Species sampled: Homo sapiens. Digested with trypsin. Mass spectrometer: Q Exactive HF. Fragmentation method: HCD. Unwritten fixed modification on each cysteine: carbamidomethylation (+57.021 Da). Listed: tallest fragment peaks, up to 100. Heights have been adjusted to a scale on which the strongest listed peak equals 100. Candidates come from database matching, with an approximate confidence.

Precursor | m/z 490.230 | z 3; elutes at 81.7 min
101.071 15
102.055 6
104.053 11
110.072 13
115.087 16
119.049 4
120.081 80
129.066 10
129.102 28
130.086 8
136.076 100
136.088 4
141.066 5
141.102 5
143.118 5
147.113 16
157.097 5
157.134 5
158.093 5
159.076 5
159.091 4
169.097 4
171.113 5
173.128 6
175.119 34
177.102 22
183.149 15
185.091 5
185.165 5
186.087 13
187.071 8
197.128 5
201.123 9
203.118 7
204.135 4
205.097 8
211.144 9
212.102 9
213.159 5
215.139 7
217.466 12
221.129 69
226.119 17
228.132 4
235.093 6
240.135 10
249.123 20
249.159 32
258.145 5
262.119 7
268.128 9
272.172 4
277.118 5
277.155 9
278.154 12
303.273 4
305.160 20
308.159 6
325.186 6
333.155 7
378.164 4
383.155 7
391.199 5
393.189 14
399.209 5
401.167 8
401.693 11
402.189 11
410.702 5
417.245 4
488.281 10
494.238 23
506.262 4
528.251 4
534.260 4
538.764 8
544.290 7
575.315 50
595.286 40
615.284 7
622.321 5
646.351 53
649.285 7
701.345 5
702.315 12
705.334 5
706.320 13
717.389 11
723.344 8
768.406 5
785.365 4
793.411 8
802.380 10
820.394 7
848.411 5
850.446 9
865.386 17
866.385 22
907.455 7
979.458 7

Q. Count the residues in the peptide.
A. It contains 13 residues.

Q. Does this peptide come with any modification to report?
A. Negative.

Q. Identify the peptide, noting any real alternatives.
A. TFEGVDPQTTSMR - 0.99

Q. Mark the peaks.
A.
imm(Q)	101.071
imm(E)	102.055
imm(M)	104.053
imm(F)	120.081
y1-NH3	158.093
y1	175.119
a2	221.129
b2	249.123
b3	378.164
y3	393.189
int(EGVD)	401.167
y7-H2O++	401.693
y7-NH3++	402.189
y7++	410.702
y4	494.238
a5	506.262
b5	534.260
y5	595.286
b6	649.285
y6-H2O	705.334
y6-NH3	706.320
y6	723.344
y7-H2O	802.380
y7	820.394
Likely interfering peptide: AGGFASALER, charge 2, m/z 489.75; its peaks: b2 129.066, b3 186.087, b4 333.155, y3 417.245, y4 488.281, y5 575.315, y6 646.351, y8 850.446